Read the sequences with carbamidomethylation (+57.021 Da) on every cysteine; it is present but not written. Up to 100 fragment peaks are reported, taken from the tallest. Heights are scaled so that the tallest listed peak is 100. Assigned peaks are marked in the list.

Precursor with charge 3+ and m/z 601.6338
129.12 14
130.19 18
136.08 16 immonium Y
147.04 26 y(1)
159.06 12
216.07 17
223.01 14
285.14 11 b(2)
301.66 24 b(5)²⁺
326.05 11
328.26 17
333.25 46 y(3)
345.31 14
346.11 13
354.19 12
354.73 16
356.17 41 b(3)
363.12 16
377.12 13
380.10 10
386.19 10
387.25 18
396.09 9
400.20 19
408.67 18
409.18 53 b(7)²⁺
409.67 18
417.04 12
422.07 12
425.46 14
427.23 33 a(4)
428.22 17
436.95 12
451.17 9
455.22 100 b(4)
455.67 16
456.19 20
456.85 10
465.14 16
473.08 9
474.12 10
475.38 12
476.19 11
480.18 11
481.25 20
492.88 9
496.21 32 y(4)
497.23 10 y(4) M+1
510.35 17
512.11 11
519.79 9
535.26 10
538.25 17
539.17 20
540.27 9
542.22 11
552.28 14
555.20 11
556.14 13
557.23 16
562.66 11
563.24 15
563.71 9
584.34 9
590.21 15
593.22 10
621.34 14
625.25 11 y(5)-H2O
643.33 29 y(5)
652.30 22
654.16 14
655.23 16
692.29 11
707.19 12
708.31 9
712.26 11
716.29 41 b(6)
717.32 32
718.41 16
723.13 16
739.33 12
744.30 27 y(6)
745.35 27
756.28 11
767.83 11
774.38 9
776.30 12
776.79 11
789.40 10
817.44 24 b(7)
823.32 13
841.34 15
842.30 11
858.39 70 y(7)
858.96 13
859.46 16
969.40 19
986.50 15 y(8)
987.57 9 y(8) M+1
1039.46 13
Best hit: RQAVM[+15.9949]NTQNTFYSVK
Assignment confidence: 99%
PTMs: oxidation on M5
Monoisotopic mass: 1801.8781 Da
Precursor mass error: +0.8 ppm
Bond coverage: 12 of 14
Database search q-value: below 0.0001
Organism: Trichodesmium erythraeum
Neutral mass: 1801.880 Da
Order taken from the database: R1-Q2, S13-V14

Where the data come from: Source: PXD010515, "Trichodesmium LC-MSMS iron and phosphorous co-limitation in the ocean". The sample was sourced from Trichodesmium erythraeum IMS101. Recorded for this sample: strain: IMS101. Proteolysis: trypsin. Acquisition was done on Orbitrap Fusion. Fragment masses are of low resolution, good to about 0.5 m/z.